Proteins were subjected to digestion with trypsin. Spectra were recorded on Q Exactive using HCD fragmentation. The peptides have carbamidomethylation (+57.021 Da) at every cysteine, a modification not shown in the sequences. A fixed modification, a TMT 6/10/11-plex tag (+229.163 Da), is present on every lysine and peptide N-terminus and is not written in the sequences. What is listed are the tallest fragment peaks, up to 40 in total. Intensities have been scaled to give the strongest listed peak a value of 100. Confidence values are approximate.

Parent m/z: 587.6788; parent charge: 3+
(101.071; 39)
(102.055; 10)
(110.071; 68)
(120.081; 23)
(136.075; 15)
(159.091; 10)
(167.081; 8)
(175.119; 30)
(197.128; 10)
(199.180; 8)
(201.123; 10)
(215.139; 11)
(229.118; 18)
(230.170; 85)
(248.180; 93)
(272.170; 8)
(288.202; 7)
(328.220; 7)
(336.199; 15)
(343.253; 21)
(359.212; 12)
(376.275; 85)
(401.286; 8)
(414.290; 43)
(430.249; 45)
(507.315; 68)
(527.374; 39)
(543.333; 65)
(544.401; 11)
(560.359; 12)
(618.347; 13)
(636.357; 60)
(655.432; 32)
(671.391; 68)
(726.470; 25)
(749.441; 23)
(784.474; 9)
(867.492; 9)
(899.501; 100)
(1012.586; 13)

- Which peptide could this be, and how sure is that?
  {"EALQLDLLEMK": 0.99}

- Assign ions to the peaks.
  101.071,immonium Q
102.055,immonium E
201.123,internal LD-CO
229.118,internal LD
230.170,intact tag
359.212,b1
376.275,y1
430.249,b2
507.315,y2
543.333,b3
618.347,y3-H2O
636.357,y3
671.391,b4
749.441,y4
784.474,b5
899.501,b6
1012.586,b7

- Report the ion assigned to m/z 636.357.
  m/z 636.357, ion y3, the last 3 residues (EMK), charge 1+.

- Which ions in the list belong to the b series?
  b1, b2, b3, b4, b5, b6 and b7.

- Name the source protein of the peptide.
  GRIP and coiled-coil domain-containing protein 2 (Gcc2, Q8CHG3), residues 846 to 856.